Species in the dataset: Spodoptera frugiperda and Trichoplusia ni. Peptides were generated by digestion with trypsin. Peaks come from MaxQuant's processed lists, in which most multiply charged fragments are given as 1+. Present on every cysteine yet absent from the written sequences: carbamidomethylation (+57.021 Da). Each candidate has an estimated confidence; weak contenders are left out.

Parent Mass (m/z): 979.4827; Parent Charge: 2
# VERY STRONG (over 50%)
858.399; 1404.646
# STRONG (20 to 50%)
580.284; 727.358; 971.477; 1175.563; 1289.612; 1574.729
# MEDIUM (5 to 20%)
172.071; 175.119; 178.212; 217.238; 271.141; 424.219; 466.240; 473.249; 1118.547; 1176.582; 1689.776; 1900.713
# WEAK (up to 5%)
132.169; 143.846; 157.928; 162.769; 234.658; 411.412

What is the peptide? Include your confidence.
1) IGVNGIDNGFIMFNQYR - 99%

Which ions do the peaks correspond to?
172.071 internal NG, 175.119 y1, 271.141 internal GVN, 424.219 b5-NH3, 466.240 y3, 580.284 y4, 727.358 y5, 858.399 y6, 971.477 y7, 1118.547 y8, 1175.563 y9, 1289.612 y10, 1404.646 y11, 1574.729 y13